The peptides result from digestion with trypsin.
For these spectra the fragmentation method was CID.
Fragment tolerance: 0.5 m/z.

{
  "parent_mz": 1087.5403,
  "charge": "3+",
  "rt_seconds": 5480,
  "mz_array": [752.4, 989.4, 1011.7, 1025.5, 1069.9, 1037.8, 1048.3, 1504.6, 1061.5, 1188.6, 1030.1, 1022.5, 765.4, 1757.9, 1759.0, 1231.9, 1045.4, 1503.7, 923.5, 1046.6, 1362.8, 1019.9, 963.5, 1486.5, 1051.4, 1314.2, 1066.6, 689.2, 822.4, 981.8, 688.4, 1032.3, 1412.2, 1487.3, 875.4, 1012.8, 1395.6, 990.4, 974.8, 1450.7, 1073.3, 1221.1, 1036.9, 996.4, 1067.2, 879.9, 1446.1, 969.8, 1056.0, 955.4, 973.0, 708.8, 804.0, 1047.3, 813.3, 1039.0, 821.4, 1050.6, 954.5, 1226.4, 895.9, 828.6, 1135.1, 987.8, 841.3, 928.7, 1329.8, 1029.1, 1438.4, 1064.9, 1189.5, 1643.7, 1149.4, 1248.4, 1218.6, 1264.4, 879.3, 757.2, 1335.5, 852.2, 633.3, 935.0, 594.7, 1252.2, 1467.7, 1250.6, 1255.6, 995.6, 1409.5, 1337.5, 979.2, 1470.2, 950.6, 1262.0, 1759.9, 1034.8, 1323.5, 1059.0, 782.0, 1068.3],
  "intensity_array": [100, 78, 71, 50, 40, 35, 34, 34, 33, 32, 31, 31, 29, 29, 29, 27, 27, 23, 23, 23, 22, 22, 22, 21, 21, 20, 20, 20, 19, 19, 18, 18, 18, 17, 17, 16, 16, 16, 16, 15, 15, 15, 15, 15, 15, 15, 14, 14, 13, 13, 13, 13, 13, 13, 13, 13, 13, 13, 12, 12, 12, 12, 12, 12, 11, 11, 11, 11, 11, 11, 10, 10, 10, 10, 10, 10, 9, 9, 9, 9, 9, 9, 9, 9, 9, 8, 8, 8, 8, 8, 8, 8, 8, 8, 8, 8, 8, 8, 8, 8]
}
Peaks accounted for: y7 = 821.4; y9 = 1025.5; y10 = 1188.6; y11 = 1335.5; y13 = 1503.7; y13^2 = 752.4; y22^2 = 1262.0; y27^3 = 1011.7; b11 = 1218.6; b14^2 = 765.4; b16 = 1757.9; b18^2 = 963.5; b23^2 = 1264.4; b27^2 = 1486.5; y8-18 = 950.6; b9 or y18^2 = 1022.5; y10+i = 1189.5; b16+i = 1759.0
Best hit: LDPLGLEQRPVPDVLDPAFYGFSESDLDR
Confidence: fairly high
Modified residues: none | Precursor error: -1.4 ppm | Share of listed intensity explained: 28% | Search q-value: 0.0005 | Residues the ladder does not order: L1-D2, P3-E7, Q8-V11, P12-V14, L15-D16, P17-A18, G21-F22, E24-L27, D28-R29